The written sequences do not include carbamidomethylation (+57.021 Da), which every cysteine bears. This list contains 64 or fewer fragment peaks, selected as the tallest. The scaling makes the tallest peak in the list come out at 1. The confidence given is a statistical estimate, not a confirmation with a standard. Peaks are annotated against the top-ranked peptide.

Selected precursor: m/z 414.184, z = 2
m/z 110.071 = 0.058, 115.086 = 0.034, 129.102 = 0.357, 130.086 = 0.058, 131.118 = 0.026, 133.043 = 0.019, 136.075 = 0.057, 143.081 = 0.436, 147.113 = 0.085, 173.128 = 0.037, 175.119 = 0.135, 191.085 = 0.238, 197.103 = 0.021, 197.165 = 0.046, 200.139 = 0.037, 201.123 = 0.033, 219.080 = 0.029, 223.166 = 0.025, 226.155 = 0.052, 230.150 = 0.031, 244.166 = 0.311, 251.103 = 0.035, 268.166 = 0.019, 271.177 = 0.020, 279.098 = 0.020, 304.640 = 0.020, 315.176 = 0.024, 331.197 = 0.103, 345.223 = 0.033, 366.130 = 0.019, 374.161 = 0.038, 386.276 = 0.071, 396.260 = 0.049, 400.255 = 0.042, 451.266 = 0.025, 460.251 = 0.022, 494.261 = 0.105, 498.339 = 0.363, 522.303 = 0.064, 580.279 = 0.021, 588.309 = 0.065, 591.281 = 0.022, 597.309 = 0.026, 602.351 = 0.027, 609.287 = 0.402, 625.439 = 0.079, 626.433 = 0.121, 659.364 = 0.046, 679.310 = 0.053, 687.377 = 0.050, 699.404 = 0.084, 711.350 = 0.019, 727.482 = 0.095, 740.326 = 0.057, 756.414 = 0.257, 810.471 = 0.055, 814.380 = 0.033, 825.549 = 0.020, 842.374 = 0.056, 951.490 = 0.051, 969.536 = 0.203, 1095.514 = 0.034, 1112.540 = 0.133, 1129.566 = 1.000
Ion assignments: 147.11 is y1, 244.17 is y2, 331.20 is y3, 494.26 is y4, 609.29 is y5, 740.33 is y6, 219.08 is b2, 129.10 is y1-H2O, 130.09 is y1-NH3, 226.16 is y2-H2O, 591.28 is y5-H2O, 191.09 is a2, 366.13 is DYS internal, 136.08 is imm(Y)
Potential peptides: {"SMDYSPK": 0.99}
Modifications: none
Chemical formula: C35H54N8O13S
Calculated mass: 826.3531 Da
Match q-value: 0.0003
Measured neutral mass: 826.353 Da
Residues the ladder does not order: none
Probable second peptide in the scan: LCGRPHAYIR/3 at m/z 414.89, with 175.12 is y1, 451.27 is y3, 522.30 is y4, 659.36 is y5, 756.41 is y6, 969.54 is y8, 1129.57 is y9

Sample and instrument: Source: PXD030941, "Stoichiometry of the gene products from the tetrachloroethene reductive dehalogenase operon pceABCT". Protease used: trypsin. Which instrument? Orbitrap Exploris 480.